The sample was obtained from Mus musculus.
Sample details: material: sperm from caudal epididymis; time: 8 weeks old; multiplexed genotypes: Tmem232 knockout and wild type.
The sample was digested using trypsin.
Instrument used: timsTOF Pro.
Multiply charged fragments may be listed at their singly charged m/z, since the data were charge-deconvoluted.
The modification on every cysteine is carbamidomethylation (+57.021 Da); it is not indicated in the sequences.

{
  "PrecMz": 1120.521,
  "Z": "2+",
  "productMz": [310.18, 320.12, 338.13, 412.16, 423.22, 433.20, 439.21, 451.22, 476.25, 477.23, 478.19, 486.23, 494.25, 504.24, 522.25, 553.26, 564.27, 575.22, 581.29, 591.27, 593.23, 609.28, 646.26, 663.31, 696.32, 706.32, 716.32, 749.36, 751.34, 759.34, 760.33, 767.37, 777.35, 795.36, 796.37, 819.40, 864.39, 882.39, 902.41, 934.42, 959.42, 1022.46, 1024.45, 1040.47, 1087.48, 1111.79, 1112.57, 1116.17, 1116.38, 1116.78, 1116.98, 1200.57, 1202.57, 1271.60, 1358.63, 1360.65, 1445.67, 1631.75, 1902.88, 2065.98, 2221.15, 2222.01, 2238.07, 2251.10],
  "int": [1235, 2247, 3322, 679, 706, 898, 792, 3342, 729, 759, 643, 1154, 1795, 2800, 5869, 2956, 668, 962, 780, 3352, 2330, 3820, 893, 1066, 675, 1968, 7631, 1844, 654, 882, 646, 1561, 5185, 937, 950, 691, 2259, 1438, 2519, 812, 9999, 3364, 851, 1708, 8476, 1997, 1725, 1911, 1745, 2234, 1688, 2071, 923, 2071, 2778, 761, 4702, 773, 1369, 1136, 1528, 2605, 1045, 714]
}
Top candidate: SSYLASWSSAIQGWYNEYK
Estimated probability: 99%
Modifications: none | Theoretical neutral mass: 2239.0222 Da | Explained intensity: 71% | Bond coverage: 16 of 18 | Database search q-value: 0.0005 | Protein: Cysteine-rich secretory protein 1 (Crisp1, Q03401) | Measured neutral mass: 2239.027 Da | Termini: one end was not made by the enzyme
Peak labels:
- y2, 310.18
- y3, 439.21
- y4, 553.26
- y5, 716.32
- y6, 902.41
- y7, 959.42
- y8, 1087.48
- y9, 1200.57
- y10, 1271.60
- y11, 1358.63
- y12, 1445.67
- y13, 1631.75
- y16, 1902.88
- y17, 2065.98
- b3, 338.13
- b4, 451.22
- b5, 522.25
- b6, 609.28
- b7, 795.36
- b8, 882.39
- b10, 1040.47
- b3-18, 320.12
- b5-18, 504.24
- b6-18, 591.27
- b7-18, 777.35
- b8-18, 864.39
- b10-18, 1022.46
- a4, 423.22
- a6, 581.29
- a7, 767.37
- internal-WYNE, 593.23
- b7+i, 796.37